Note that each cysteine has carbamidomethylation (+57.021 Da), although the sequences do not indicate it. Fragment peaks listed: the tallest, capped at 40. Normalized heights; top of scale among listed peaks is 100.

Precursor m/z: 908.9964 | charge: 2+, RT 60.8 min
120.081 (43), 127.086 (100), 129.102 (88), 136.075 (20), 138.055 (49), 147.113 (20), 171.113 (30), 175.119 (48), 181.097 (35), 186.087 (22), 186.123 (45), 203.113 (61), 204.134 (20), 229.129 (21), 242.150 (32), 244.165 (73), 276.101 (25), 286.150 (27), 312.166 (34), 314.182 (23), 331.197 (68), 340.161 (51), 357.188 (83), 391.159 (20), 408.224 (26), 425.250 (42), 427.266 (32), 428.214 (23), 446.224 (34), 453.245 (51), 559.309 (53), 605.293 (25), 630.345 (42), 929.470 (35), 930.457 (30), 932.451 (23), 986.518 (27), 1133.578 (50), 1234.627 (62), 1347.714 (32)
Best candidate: [Carbamyl]-AGGKILTFDQLALDSPK, 0.85; AGGK[Carbamyl]ILTFDQLALDSPK, 0.10
The doubt is over which residue is modified.
Modifications: carbamylation on the N-terminus | Theoretical neutral mass: 1815.9731 Da | Mass error: +2.9 ppm | Cleavages seen: 11 of 16 | From protein: Large ribosomal subunit protein eL18 (RPL18, Q07020)
Fragment assignments, assuming the first:
ion	m/z
imm F	120.081
y1-18	129.102
y1	147.113
internal GK	186.123
internal QL	242.150
y2	244.165
y3	331.197
b4-17	340.161
b4	357.188
internal FDQ	391.159
y4-18	428.214
y4	446.224
b5-17	453.245
y5	559.309
y6	630.345
b9-17	929.470
y9	986.518
y10	1133.578
y11	1234.627
y12	1347.714

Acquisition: Organism(s): Homo sapiens. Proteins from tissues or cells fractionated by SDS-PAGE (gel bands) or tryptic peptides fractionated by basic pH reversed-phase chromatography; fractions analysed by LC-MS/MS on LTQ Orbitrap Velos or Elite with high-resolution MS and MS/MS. Sample conditions: clinical group: histologically normal; time: adult; material: CD4+ T cells; extract: SDS-PAGE gel protein fractionation; method: gel fractionation, LTQ Orbitrap Velos; fraction: 03. Proteolytic enzyme: trypsin. Method used for fragmentation: HCD.